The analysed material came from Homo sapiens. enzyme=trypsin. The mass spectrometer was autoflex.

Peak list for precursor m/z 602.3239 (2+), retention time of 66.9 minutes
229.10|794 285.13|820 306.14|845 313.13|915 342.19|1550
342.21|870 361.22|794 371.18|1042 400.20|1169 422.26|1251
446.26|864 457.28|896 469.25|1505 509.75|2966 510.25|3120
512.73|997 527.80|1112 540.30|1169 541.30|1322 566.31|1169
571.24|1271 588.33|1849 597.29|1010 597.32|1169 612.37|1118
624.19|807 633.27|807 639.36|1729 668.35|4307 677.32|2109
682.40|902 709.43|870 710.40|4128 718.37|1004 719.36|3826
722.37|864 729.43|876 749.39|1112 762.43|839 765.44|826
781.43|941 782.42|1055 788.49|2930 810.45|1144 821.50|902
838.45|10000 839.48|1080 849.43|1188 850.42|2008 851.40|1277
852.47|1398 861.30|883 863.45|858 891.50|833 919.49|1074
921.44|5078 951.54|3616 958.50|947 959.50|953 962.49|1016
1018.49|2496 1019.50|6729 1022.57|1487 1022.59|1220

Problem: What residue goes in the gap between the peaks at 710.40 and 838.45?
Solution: With a residue mass of 128.06, glutamine (Q) matches the gap of 128.05.

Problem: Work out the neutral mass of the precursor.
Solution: (m/z − 1.00728) × 2 = 1202.633 Da.

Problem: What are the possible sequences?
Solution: GLALFHAQLAY - very high

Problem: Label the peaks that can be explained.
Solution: b8 at 838.45, b7 at 710.40, b9 at 951.54, b6 at 639.36, internal-ALFH at 469.25, b10 at 1022.59, y7 at 849.43, a8 at 810.45, y8 at 962.49, a7 at 682.40

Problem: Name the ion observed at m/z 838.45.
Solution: The ion observed at m/z 838.45 is b8. It represents the first 8 residues (GLALFHAQ), charge 1+.